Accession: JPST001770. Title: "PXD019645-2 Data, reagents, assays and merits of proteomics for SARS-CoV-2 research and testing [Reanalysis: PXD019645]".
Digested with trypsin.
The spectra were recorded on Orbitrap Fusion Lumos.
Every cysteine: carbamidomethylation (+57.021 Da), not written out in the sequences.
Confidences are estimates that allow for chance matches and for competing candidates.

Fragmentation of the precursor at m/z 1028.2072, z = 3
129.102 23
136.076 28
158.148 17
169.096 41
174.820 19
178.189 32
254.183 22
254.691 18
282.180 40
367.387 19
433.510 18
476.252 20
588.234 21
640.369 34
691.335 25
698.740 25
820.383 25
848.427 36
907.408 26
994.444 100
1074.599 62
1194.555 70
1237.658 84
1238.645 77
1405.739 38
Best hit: VAQDSPHLILYPAIVGTISLSSESQASGNK (probable)
Formula: C135H220N36O46
Explained intensity: 67%
Backbone bonds with an ion: 10 of 29
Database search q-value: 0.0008
Residues the ladder does not order: V1-L8, P12-A13, I14-I18, S19-L20, S24-Q25, A26-K30
Identified fragments: 129.102 -> y1-H2O, 136.076 -> imm Y, 169.096 -> int PA, 282.180 -> int PAI, 476.252 -> y5, 691.335 -> y7, 820.383 -> y8, 848.427 -> b8, 907.408 -> y9, 994.444 -> y10, 1074.599 -> b10, 1194.555 -> y12, 1237.658 -> b11, 1405.739 -> b13